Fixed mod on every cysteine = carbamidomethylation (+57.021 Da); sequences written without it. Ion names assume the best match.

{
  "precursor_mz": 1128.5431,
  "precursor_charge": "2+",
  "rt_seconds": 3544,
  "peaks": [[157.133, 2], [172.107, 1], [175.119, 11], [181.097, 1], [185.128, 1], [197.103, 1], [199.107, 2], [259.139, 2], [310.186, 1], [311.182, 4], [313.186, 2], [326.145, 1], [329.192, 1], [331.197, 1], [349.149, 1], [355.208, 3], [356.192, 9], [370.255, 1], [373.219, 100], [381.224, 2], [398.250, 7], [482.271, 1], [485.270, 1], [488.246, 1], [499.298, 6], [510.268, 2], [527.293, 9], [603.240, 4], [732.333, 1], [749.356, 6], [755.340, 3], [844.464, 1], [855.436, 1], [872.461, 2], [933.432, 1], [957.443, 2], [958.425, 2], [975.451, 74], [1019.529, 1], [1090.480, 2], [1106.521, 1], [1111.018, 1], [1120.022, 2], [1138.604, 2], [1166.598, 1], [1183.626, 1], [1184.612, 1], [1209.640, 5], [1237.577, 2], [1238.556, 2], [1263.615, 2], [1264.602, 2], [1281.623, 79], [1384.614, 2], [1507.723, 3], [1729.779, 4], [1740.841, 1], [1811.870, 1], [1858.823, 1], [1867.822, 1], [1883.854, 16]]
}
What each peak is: y1 +R (175.119) | y3 +PT (373.219) | y4 +D (488.246) | y6 +NF (749.356) | y8 +PE (975.451) | y9 +D (1090.480) | y11 +FF (1384.614) | y14 +PTF (1729.779) | y15 +E (1858.823) | b2 +AL (185.128) | b4 +GR (398.250) | b5 +E (527.293) | b8 +PTF (872.461) | b9 +F (1019.529) | b9²⁺ (510.268) | b10 +F (1166.598) | b11 +D (1281.623) | b13 +PE (1507.723) | b16 +NFD (1883.854) | y2-NH3 (259.139) | y3-H2O (355.208) | y3-NH3 (356.192) | y6-NH3 (732.333) | y8-H2O (957.443) | y8-NH3 (958.425) | b4-NH3 (381.224) | b8-NH3 (855.436) | b11-H2O (1263.615) | b11-NH3 (1264.602) | b16-H2O²⁺ (933.432) | a2 (157.133) | a4 (370.255) | a5 (499.298) | a8 (844.464) | a10 (1138.604) | prec-NH3²⁺ (1120.022) | int PT-H2O (181.097) | int PT (199.107) | int PENFD (603.240) | int PTFFFD (755.340)
Sequences that fit: {"ALGREPTFFFDPENFDPTR": "99%"}
Modifications: none
Calculated mass: 2255.0647 Da
Bond coverage: 11 of 18
Neutral mass: 2255.072 Da
Residues whose order the peaks leave open: A1-L2, G3-R4, P6-F8, P12-E13, N14-F15, P17-T18

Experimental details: The biological source of the sample is Homo sapiens. The sample: clinical group: histologically normal; time: fetal; material: testis; extract: basic reversed-phase peptide fractionation; method: basic reversed-phase fractionation, LTQ Orbitrap Elite; fraction: 23. Method used for fragmentation: HCD.